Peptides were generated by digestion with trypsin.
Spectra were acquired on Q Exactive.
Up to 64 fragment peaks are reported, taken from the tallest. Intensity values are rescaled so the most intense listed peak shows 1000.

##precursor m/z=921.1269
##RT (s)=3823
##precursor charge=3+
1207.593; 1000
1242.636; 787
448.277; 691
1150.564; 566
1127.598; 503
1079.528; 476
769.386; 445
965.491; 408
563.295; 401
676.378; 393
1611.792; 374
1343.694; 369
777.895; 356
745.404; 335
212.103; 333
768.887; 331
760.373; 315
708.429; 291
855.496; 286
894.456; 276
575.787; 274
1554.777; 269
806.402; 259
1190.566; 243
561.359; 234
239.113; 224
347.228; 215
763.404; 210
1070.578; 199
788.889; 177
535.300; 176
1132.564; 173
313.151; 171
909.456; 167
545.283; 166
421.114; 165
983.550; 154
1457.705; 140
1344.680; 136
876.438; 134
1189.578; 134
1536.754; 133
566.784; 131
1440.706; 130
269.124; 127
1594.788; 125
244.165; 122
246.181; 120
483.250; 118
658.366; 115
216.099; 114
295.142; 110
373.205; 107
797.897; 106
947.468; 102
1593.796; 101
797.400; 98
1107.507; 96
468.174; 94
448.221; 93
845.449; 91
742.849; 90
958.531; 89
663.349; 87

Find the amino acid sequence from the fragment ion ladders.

The neutral mass is 2760.359 Da for the 3+ precursor at m/z 921.1269.

The y ions, taken from the C-terminus, build up from water plus a proton (19.018):
y2 246.181: +227.163 = a gap (could be K + V, in either order)
y3 347.228: +101.047 = T
y4 448.277: +101.049 = T
y5 561.359: +113.082 = L/I
y6 708.429: +147.070 = F
y7 855.496: +147.067 = F
y8 983.550: +128.054 = Q
y9 1070.578: +87.028 = S
y10 1127.598: +57.020 = G
y11 1242.636: +115.038 = tentatively D
y12 1343.694: +101.058 = T
y14 1554.777: +211.083 = a gap (could be N + P, in either order)
y15 1611.792: +57.015 = G
From the last y ion to the whole peptide (MH+): 1149.57 = a gap (residues unknown)

b series, read from the N-terminus, starting from a proton (1.007):
b2 239.113: +238.106 = a gap (could be H + T, in either order)
b(n) 563.295: +324.182 = a gap (residues unknown)
b(n) 676.378: +113.083 = L/I
b(n) 763.404: +87.026 = S
b(n) 894.456: +131.052 = M
b(n) 965.491: +71.035 = A
b(n) 1079.528: +114.037 = N
b(n) 1150.564: +71.036 = A
b(n) 1207.593: +57.029 = G

Combined: <238.106><324.182>LSMANAG<211.083>T<115.038>GSQFFLTT<227.163>. These steps give only the mass of each gap. Each L may be isoleucine.

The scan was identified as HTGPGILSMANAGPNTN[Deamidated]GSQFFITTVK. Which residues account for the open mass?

238.106 Da is HT, whose residues add up to 238.107.
324.182 Da is GPGI, whose residues add up to 324.180.
211.083 Da is PN, whose residues add up to 211.096.
115.038 Da is N[Deamidated], whose residues add up to 115.027.
227.163 Da is VK, whose residues add up to 227.163.
The peptide's calculated mass is 2760.354 Da.

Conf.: almost certain, 99%
Matched peaks:
internal-PN 212.103
internal-NT 216.099
b_2+ 239.113
y_2+ 246.181
internal-GPN 269.124
internal-FF 295.142
internal-PNT 313.151
y_3+ 347.228
b_8-H2O++ 373.205
y_4+ 448.277
b_10++ 483.250
a_6+ 535.300
b_6-H2O+ 545.283
y_5+ 561.359
b_6+ 563.295
b_12-H2O++ 566.784
b_12++ 575.787
b_7-H2O+ 658.366
y_12-H2O++ 663.349
b_7+ 676.378
y_6+ 708.429
b_8-H2O+ 745.404
b_16++ 760.373
b_8+ 763.404
y_14-H2O++ 768.887
y_14-NH3++ 769.386
y_14++ 777.895
y_15-H2O++ 797.400
y_15-NH3++ 797.897
y_15++ 806.402
y_7+ 855.496
b_9-H2O+ 876.438
b_9+ 894.456
b_10-H2O+ 947.468
b_10+ 965.491
y_8+ 983.550
y_9+ 1070.578
b_11+ 1079.528
y_10+ 1127.598
b_12-H2O+ 1132.564
b_12+ 1150.564
b_13-H2O+ 1189.578
b_13-NH3+ 1190.566
b_13+ 1207.593
y_11+ 1242.636
y_12+ 1343.694
y_13-NH3+ 1440.706
y_13+ 1457.705
y_14-H2O+ 1536.754
y_14+ 1554.777
y_15-H2O+ 1593.796
y_15-NH3+ 1594.788
y_15+ 1611.792